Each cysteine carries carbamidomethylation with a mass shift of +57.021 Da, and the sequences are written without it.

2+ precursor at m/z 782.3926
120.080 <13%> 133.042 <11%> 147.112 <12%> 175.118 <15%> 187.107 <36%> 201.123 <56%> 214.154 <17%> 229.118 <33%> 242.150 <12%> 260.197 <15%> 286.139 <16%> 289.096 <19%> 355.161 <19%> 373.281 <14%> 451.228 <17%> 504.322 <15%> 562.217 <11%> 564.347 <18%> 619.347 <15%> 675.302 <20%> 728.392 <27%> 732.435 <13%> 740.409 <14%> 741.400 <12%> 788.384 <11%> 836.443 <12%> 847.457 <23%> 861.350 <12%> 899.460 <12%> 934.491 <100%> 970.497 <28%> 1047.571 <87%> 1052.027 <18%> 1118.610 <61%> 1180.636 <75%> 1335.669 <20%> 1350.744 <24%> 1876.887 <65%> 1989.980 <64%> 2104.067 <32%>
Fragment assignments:
147.112 y1
260.197 y2
373.281 y3
504.322 y4
619.347 y5
732.435 y6
847.457 y7
934.491 y8
1047.571 y9
1118.610 y10
1335.669 y12
229.118 b2
286.139 b3
201.123 a2
289.096 internal GCA
133.042 imm. C(cam)
Suggested sequence: DLGCALSDIDMLLK
Confidence in the match: very strong, 99%
Mods: only the fixed ones
Precursor mass error: +1.4 ppm
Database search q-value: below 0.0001
Order taken from the database: D1-L2

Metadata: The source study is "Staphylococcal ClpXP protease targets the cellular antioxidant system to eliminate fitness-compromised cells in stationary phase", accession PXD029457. Sampled organism(s): Staphylococcus aureus. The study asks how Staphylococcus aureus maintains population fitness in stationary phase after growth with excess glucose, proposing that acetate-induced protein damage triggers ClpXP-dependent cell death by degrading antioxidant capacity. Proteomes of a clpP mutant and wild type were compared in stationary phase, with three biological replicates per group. Enzyme used for proteolysis: trypsin. Data acquired on Orbitrap Fusion Lumos.